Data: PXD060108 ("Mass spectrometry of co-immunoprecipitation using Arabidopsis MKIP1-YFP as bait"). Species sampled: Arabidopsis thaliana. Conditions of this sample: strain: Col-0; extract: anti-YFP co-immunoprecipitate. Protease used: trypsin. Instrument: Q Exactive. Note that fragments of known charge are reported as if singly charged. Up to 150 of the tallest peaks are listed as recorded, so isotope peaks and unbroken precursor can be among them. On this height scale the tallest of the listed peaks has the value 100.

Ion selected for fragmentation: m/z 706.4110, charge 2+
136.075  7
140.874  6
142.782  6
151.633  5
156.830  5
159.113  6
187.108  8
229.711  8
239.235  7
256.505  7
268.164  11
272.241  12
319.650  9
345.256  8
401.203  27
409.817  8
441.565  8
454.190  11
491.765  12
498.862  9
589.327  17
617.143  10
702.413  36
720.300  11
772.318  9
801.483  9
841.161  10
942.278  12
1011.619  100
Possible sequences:
1. VSVDPLVLGQAVSK (prob. 0.90)
Modified residues: none
Formula: C63H110N16O20
Calculated mass: 1410.8082 Da
Mass error: -0.6 ppm
Matched intensity: 55%
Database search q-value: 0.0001
Residues whose order the peaks leave open: V1-S2, V3-D4, P5-L6, G9-K14
Fragment annotation: 589.327 = y6, 702.413 = y7, 801.483 = y8, 1011.619 = y10, 187.108 = b2, 401.203 = b4, 268.164 = b3-H2O, 159.113 = a2